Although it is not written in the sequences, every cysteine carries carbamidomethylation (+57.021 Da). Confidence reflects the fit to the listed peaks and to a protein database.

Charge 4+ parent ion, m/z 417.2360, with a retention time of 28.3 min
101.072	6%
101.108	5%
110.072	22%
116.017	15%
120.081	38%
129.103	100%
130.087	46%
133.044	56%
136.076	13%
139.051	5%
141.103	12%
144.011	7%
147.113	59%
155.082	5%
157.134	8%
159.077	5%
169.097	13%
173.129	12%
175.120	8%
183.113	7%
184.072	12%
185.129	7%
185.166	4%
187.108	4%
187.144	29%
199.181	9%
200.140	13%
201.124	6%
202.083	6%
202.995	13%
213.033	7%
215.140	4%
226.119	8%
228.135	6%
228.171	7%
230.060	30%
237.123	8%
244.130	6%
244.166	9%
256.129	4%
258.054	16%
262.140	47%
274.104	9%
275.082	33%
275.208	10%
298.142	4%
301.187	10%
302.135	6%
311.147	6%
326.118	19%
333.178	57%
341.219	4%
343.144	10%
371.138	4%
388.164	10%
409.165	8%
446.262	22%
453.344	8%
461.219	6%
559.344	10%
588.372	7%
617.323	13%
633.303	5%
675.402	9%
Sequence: KTYGGSNVIASDVVKK
Assignment confidence: 0.90
Lower-ranked matches: n/a
Monoisotopic mass: 1664.9097 Da
Precursor mass error: +3.1 ppm
Explained intensity: 26%
Bonds covered: 4 of 15
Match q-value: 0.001
Protein match: NAD-dependent epimerase/dehydratase domain-containing protein (HMPREF9195_00877, A0AA87NRU9)
Precursor neutral mass: 1664.915 Da
Residues the ladder does not order: K1-A10, D12-V14
Fragment assignments:
101.108 → a1
129.103 → y1-H2O
130.087 → y1-NH3
136.076 → imm. Y
147.113 → y1
275.208 → y2
588.372 → y5
675.402 → y6

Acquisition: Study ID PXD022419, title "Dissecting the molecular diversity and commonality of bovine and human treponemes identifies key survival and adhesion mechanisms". Sample details: organism: Treponema sp. T19; material: cell pellet. The proteins had been digested by trypsin. The spectra were recorded on Q Exactive.